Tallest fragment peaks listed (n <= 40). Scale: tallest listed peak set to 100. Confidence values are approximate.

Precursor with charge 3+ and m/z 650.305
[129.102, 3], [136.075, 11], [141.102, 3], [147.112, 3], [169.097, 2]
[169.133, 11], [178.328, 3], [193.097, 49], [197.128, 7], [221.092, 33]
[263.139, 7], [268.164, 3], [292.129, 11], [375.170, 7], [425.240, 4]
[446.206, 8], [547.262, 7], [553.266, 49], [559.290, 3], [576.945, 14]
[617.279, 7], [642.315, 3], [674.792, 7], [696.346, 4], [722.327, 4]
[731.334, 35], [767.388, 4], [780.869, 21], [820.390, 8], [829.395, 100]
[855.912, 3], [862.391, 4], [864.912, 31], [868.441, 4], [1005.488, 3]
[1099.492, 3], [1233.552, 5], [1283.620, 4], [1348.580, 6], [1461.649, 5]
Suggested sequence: GYAPVLDC(nem)HTAHIAC(nem)K
ID confidence: 99%
Chemical formula: C86H129N23O25S2
Theoretical neutral mass: 1947.8971 Da
Cleavages seen: 14 of 15
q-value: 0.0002
Order taken from the database: G1-Y2
Annotated peaks: y1-H2O = 129.102, immonium Y = 136.075, int AP-CO = 141.102, y1 = 147.112, int AP = 169.097, int PV-CO = 169.133, a2 = 193.097, int PV = 197.128, b2 = 221.092, int APV = 268.164, b3 = 292.129, y2 = 375.170, int PVLD = 425.240, y3 = 446.206, y13+++ = 553.266, y4 = 559.290, y14+++ = 576.945, y9++ = 617.279, y10++ = 674.792, y5 = 696.346, y11-H2O++ = 722.327, y11++ = 731.334, y6 = 767.388, y12++ = 780.869, y13-H2O++ = 820.390, y13++ = 829.395, y14-H2O++ = 855.912, y14++ = 864.912, y7 = 868.441, y8 = 1005.488, y9 = 1233.552, y10 = 1348.580, y11 = 1461.649

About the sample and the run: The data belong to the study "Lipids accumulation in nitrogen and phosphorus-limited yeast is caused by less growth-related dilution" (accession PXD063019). Organisms in this study: Yarrowia lipolytica and Rhodotorula toruloides. Recorded for this sample: strain: IFO0880; material: cells; method: label-free data-dependent acquisition, Orbitrap Fusion Lumos. Protein cleavage by trypsin. Acquired with HCD fragmentation.